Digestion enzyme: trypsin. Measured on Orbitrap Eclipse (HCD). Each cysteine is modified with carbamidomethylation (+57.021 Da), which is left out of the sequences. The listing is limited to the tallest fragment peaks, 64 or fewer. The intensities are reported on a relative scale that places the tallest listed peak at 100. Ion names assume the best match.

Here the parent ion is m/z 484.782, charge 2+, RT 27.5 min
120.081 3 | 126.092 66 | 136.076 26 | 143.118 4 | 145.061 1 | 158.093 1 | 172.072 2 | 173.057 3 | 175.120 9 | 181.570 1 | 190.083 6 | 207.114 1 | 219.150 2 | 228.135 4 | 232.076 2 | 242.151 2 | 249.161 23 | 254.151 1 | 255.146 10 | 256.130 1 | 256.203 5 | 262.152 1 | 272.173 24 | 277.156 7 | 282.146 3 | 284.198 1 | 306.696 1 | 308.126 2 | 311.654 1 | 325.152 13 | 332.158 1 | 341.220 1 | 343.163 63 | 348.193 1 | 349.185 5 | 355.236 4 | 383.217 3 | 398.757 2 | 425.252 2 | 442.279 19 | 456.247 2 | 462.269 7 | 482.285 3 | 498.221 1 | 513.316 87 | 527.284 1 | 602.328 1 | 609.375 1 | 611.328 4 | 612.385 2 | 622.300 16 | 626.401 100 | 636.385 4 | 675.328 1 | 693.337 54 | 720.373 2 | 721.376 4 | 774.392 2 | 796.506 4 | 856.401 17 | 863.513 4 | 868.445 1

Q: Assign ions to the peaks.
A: y1 175.120; y2 272.173; y3 442.279; y4 513.316; y5 626.401; y6 796.506; y6^2+ 398.757; b2 173.057; b3 343.163; b4 456.247; b5 527.284; y1-NH3 158.093; y2-NH3 255.146; y3-NH3 425.252; y5-NH3 609.375; b3-H2O 325.152; a2 145.061; int GK[Acetyl] 228.135; int AK[Acetyl] 242.151; int K[Acetyl]L-CO 256.203; int K[Acetyl]L 284.198; int GK[Acetyl]L 341.220; int K[Acetyl]LA 355.236; imm. K(ac)-NH3 126.092; imm. K(ac) 143.118

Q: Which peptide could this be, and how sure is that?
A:
1. DGK[Acetyl]LAK[Acetyl]PR 90%

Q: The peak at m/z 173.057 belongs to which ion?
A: The peak at m/z 173.057 belongs to b2, i.e. the first 2 residues (DG), charge 1+.